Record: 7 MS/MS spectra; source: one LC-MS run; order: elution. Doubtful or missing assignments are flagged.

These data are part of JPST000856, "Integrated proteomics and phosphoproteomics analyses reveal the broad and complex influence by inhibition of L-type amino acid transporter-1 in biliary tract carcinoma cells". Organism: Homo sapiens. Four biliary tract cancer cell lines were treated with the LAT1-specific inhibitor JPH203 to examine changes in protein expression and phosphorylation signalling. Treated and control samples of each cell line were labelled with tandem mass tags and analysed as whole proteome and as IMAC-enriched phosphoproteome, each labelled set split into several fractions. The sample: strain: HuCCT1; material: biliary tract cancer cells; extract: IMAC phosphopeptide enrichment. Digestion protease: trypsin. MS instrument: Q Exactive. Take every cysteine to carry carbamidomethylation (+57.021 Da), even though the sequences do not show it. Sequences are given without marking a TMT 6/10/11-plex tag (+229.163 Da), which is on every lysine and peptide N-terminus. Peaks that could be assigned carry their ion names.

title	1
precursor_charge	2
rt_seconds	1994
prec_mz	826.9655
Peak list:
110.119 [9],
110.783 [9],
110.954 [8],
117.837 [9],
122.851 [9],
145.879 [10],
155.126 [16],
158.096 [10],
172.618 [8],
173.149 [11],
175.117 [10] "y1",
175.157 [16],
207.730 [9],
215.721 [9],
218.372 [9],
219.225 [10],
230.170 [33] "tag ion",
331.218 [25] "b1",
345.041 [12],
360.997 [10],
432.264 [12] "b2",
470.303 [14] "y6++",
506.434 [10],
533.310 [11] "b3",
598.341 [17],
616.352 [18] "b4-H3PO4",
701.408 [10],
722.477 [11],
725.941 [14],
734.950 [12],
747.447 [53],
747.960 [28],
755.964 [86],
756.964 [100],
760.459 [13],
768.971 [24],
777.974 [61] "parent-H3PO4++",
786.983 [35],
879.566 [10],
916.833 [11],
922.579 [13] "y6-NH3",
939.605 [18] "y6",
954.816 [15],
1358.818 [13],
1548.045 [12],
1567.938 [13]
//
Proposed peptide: TTTT[+79.9663]PGRKPR
Assignment confidence: almost certain, 99%
Modified residues: phosphorylation on T4 | Molecular formula: C62[13C]8H124N19[15N]2O22P | Calculated mass: 1651.9177 Da | Intensity explained: 25% | Bonds covered: 5 of 9 | Taxon: Homo sapiens

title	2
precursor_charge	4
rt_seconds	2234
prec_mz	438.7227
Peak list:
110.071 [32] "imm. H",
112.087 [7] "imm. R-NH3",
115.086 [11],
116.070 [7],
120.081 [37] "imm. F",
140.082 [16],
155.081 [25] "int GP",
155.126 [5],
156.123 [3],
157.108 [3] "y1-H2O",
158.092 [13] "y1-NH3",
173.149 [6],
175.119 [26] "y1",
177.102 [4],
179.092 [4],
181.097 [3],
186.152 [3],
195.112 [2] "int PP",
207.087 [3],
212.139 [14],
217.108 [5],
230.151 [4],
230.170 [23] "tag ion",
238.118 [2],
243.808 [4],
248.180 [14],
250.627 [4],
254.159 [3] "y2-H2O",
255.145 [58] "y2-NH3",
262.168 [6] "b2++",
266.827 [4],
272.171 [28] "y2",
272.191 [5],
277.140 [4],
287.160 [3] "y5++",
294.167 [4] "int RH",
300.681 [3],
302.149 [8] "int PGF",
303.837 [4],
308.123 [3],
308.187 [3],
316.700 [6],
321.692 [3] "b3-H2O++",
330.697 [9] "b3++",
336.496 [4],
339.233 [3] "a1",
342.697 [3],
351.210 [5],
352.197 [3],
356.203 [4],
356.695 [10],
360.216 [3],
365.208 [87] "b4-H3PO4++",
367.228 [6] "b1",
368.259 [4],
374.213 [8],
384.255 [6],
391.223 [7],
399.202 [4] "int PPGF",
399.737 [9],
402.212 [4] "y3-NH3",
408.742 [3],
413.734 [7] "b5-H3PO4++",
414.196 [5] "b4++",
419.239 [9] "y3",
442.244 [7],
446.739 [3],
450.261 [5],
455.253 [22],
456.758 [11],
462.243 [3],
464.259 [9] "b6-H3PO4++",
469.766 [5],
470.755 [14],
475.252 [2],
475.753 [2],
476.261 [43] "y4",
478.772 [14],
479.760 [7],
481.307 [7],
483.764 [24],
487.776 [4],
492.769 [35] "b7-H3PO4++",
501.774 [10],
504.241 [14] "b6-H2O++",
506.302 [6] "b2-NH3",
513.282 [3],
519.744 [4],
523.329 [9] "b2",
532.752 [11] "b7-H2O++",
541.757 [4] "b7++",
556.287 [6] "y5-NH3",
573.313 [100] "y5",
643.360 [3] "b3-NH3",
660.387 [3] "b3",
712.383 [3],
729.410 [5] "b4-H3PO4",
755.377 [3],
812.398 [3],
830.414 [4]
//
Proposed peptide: HRHS[+79.9663]PTGPPGFPR
Assignment confidence: almost certain, 99%
Modified residues: phosphorylation on S4 | Molecular formula: C72[13C]4H116N24[15N]O21P | Calculated mass: 1750.8620 Da | Intensity explained: 64% | Bonds covered: 10 of 12 | Taxon: Homo sapiens

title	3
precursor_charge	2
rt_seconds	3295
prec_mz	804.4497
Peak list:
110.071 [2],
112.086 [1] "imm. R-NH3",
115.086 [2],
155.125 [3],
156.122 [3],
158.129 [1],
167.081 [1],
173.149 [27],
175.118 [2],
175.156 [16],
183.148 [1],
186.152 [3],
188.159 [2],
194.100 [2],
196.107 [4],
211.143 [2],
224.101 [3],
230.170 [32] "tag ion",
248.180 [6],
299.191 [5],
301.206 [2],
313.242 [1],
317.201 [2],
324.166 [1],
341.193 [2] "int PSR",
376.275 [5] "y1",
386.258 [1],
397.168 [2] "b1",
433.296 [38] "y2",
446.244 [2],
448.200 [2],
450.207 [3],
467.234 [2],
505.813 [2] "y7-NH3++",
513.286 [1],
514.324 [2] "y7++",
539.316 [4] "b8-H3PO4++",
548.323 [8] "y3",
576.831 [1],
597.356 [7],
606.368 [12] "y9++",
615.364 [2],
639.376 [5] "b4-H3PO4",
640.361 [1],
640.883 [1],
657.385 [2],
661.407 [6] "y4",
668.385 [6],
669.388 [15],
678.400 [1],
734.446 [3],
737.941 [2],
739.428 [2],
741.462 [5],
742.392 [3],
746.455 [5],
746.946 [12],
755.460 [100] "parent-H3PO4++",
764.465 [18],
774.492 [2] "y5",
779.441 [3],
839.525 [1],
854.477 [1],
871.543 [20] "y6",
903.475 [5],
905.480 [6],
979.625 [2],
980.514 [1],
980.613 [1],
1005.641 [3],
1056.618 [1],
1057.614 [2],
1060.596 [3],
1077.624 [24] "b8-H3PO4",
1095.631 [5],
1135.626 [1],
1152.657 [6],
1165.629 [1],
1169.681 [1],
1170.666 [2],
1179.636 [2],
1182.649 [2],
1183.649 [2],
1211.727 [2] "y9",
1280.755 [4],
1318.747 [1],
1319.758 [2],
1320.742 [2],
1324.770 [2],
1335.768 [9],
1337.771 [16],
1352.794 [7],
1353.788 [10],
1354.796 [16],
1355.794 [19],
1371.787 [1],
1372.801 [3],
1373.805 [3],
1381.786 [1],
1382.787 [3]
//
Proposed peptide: S[+79.9663]PSRPILDGK
Assignment confidence: almost certain, 99%
Modified residues: phosphorylation on S1 | Molecular formula: C62[13C]8H121N16[15N]2O22P | Calculated mass: 1606.8850 Da | Intensity explained: 44% | Bonds covered: 8 of 9 | Taxon: Homo sapiens

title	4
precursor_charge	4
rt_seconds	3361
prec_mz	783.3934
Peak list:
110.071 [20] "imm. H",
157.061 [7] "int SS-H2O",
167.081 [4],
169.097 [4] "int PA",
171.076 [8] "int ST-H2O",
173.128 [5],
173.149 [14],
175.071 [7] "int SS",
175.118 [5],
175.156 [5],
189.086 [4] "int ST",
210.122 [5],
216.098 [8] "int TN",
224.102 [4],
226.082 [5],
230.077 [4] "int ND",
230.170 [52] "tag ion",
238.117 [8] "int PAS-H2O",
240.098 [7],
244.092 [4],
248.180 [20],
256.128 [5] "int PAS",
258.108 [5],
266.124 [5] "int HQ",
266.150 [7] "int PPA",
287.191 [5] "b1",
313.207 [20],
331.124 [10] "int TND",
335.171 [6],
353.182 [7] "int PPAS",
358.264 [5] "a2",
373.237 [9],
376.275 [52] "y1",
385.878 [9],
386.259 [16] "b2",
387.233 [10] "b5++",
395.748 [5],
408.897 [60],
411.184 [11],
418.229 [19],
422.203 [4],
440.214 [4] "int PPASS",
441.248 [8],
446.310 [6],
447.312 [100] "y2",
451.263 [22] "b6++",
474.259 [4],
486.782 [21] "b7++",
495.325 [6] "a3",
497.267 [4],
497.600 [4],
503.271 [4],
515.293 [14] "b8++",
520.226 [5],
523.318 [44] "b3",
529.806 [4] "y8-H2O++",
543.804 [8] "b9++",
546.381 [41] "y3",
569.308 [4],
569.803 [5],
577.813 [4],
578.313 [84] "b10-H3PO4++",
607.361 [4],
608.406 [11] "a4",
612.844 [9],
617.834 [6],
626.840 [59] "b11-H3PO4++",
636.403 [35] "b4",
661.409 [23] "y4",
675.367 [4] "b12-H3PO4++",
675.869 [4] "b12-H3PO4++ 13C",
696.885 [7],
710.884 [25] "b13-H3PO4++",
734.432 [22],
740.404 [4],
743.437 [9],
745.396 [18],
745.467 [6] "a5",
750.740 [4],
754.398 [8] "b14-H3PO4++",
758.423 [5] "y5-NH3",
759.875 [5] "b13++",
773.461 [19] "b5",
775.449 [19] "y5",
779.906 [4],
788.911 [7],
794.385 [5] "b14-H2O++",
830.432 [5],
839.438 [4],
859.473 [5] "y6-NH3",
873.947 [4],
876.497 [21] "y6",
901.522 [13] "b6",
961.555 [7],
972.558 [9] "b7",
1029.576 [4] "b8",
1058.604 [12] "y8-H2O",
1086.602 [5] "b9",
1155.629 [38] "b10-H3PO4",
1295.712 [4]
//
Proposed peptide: GVHIHQAGGS[+79.9663]PPASSTSSSSLTNDVAK
Assignment confidence: almost certain, 99%
Modified residues: phosphorylation on S10 | Molecular formula: C123[13C]8H215N36[15N]2O48P | Calculated mass: 3129.5498 Da | Intensity explained: 70% | Bonds covered: 16 of 26 | Taxon: Homo sapiens

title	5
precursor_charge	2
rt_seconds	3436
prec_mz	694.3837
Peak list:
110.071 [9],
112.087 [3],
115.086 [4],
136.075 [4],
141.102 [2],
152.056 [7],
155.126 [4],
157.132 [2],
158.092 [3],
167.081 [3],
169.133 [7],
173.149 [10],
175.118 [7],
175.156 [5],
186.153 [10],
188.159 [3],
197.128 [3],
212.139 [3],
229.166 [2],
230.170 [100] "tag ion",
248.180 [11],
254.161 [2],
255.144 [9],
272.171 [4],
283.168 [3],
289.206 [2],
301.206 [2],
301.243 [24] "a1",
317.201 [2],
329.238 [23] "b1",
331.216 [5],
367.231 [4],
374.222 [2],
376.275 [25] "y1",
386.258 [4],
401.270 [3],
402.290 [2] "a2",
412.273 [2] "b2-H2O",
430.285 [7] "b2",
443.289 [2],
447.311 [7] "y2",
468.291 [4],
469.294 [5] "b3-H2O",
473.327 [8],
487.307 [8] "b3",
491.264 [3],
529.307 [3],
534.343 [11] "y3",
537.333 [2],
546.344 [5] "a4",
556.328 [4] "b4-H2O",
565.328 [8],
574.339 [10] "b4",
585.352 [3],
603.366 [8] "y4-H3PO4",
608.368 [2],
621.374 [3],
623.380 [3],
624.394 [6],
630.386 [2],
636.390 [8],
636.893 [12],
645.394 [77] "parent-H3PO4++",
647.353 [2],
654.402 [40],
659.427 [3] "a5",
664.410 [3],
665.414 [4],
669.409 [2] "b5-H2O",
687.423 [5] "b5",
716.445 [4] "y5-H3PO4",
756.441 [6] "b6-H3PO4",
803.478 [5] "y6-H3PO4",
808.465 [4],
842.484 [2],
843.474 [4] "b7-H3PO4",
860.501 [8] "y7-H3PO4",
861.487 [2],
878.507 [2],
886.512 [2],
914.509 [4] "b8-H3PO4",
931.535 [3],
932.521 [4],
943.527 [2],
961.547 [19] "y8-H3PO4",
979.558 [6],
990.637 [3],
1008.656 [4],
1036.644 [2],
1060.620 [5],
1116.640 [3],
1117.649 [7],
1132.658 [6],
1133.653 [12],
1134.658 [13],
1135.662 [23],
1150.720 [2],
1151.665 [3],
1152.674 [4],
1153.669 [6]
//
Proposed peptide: VTGSLS[+79.9663]SAK
Assignment confidence: almost certain, 98%
Modified residues: phosphorylation on S6 | Molecular formula: C51[13C]8H105N12[15N]2O21P | Calculated mass: 1386.7525 Da | Intensity explained: 50% | Bonds covered: 8 of 8 | Taxon: Homo sapiens

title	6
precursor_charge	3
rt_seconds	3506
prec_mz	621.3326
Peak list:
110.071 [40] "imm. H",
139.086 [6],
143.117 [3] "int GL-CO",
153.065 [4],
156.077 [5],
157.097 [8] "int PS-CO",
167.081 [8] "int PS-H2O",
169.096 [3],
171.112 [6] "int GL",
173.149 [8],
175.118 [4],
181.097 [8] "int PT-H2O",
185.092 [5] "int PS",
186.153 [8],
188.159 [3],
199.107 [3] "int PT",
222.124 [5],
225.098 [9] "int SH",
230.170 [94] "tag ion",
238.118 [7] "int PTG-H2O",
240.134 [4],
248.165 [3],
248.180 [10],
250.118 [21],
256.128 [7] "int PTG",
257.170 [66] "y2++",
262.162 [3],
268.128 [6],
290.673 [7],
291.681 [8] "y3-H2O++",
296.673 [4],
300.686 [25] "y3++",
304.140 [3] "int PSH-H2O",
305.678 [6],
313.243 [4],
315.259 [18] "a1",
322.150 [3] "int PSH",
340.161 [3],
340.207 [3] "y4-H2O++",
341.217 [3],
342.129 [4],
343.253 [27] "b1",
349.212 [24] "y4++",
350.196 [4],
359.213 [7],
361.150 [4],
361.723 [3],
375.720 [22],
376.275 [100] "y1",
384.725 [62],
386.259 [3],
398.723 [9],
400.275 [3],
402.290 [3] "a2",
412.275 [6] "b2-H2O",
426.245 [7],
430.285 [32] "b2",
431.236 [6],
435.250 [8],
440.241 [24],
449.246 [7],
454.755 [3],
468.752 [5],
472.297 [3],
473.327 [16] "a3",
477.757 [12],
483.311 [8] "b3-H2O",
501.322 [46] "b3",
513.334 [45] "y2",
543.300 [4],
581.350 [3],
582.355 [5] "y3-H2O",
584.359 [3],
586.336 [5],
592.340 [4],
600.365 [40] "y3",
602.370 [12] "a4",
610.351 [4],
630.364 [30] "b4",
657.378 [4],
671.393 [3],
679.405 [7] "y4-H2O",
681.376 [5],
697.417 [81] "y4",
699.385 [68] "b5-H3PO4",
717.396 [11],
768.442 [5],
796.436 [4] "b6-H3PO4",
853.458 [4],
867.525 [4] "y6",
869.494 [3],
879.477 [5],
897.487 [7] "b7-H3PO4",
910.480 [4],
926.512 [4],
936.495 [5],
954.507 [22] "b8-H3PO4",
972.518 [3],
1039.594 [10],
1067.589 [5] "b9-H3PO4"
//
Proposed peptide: ISAES[+79.9663]PTGLPSHK
Assignment confidence: highly likely, 85%
Alternatives: ISAESPT[+79.9663]GLPSHK [less likely, 10%]
Too few site-determining ions to place the modification firmly.
Modified residues: phosphorylation on S5 | Molecular formula: C73[13C]8H135N18[15N]2O27P | Calculated mass: 1860.9752 Da | Intensity explained: 69% | Bonds covered: 9 of 12 | Taxon: Homo sapiens

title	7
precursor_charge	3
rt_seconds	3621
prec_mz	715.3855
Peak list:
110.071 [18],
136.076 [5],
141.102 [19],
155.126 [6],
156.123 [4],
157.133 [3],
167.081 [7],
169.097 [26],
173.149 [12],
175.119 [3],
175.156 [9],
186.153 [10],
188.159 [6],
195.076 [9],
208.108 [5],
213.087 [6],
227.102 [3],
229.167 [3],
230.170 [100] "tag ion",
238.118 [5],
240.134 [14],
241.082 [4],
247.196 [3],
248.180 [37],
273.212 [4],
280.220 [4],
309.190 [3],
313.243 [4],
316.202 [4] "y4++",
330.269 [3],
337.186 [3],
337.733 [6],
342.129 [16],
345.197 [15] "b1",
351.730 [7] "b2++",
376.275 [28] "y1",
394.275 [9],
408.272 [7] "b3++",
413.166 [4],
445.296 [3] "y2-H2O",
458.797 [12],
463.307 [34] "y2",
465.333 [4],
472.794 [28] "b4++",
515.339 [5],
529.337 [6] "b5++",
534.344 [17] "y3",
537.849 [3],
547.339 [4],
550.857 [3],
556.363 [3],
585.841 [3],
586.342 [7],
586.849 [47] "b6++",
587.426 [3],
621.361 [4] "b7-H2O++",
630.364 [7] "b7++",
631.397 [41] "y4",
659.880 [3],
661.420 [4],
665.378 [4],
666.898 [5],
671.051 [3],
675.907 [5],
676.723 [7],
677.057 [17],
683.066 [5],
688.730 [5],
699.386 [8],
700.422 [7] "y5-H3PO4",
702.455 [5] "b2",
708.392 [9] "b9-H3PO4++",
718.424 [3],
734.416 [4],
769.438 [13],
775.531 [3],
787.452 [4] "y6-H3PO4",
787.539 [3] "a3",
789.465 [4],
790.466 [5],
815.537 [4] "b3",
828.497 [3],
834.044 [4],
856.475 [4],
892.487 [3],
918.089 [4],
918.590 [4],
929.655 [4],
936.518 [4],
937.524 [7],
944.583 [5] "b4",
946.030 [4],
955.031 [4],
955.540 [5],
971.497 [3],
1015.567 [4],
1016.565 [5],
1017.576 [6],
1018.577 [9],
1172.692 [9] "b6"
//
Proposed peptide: DKIELDSSS[+79.9663]PASK
Assignment confidence: about even, 50%
Alternatives: DKIELDSS[+79.9663]SPASK [less likely, 35%]; DKIELDS[+79.9663]SSPASK [less likely, 15%]
Too few site-determining ions to place the modification firmly.
Taxon: Homo sapiens